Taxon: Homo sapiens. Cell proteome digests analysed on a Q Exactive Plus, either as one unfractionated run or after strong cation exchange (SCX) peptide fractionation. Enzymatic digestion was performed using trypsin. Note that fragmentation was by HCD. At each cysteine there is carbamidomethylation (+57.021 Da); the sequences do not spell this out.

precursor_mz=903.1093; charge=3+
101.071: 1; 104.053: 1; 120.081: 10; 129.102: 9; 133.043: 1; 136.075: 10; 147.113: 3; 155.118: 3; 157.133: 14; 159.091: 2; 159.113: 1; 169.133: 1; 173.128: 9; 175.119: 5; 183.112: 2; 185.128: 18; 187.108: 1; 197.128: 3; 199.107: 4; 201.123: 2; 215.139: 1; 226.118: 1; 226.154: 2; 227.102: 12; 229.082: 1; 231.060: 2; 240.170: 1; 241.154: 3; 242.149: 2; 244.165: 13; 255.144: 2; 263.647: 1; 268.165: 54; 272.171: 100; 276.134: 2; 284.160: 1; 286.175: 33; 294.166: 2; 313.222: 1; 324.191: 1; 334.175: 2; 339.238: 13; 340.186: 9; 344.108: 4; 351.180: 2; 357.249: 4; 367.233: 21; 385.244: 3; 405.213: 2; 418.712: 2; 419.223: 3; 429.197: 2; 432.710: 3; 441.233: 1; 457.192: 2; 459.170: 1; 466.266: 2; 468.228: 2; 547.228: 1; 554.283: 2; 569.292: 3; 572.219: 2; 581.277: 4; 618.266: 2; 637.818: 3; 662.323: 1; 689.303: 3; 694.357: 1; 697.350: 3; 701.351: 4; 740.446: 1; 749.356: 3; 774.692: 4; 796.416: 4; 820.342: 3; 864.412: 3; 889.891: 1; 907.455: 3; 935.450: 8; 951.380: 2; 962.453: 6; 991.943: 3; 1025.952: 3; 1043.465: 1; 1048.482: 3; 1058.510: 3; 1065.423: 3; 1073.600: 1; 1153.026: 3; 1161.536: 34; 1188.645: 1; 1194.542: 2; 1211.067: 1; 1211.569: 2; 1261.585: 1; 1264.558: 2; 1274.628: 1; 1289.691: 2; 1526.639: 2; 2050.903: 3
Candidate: ALTVPELTQQVFDAKNMMAACDPR as its M+1 isotope [probable]
Modified residues: only the fixed ones; Matched intensity: 69%; Backbone bonds with an ion: 15 of 23; Species: Homo sapiens; Neutral mass: 2706.306 Da (M+1 peak); Residues whose order the peaks leave open: A1-L2, P5-E6, T8-V11, F12-D13, A14-K15, C21-D22
Peak labels: y1 175.12 | y2 272.17 | y4 547.23 | y5 618.27 | y6 689.30 | y7 820.34 | y8 951.38 | y9 1065.42 | y11 1264.56 | y13 1526.64 | y17^2 991.94 | y18^2 1048.48 | y20^2 1161.54 | y21^2 1211.07 | y22^2 1261.59 | b2 185.13 | b3 286.18 | b4 385.24 | y2-NH3 255.14 | y20-NH3^2 1153.03 | b3-H2O 268.17 | b4-H2O 367.23 | a2 157.13 | a4 357.25 | int VP-CO 169.13 | int TV-CO 173.13 | int TV-H2O 183.11 | int VP 197.13 | int PE-CO 199.11 | int TV 201.12 | int LT 215.14 | int PE 227.10 | int PEL 340.19 | int PELT 441.23 | int PELTQ 569.29 | int PELTQQ 697.35 | immonium Q 101.07 | immonium M 104.05 | immonium F 120.08 | immonium C(cam) 133.04 | y21^2 isotope 1211.57